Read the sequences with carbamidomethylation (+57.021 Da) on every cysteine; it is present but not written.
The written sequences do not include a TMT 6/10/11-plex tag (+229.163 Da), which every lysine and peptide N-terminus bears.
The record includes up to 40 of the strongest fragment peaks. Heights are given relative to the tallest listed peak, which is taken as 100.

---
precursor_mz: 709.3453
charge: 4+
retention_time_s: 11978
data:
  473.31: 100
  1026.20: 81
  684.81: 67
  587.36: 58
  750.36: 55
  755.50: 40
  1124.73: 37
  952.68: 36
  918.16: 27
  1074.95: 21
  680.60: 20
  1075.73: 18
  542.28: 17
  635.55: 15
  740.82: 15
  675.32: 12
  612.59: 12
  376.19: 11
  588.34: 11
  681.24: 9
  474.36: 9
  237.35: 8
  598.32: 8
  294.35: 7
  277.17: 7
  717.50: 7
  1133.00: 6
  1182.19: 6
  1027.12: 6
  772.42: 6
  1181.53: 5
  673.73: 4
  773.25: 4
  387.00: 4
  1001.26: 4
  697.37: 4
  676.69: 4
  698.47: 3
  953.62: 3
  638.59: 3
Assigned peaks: 376.19 y1 | 473.31 y2 | 237.35 y2^2 | 587.36 y3 | 294.35 y3^2 | 717.50 y16^3 | 772.42 b5 | 673.73 b10^2 | 918.16 b14^2 | 1074.95 b16^2 | 1124.73 b17^2 | 952.68 b15-H3PO4^2 | 1026.20 b16-H3PO4^2 | 542.28 a3 | 684.81 parent-H3PO4^4 | 474.36 y2 13C | 588.34 y3 13C
Plausible peptides:
1. NLIDSMDQEAFHGFS[+79.9663]FVNPK | 0.90
Modifications: phosphorylation on S15; Chemical formula: C119[13C]8H191N28[15N]2O39PS; Error: -1.1 ppm; Matched intensity: 66%; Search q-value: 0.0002; Protein match: Protein kinase C delta type (Prkcd, P28867); Location: 648-667; Species: Mus musculus; Neutral mass: 2833.352 Da; Residues whose order the peaks leave open: N1-D4, M6-A10, F11-F14, S15-F16

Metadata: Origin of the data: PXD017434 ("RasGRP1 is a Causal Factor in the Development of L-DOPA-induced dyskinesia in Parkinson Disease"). Source organism: Mus musculus. Sample details: material: striatum; treatment: L-DOPA; extract: phosphopeptide enrichment (Fe-NTA). The digest was prepared with trypsin. Peptides were fragmented with CID and the spectra were recorded on Orbitrap Fusion. Expect fragment mass errors of up to 0.5 m/z.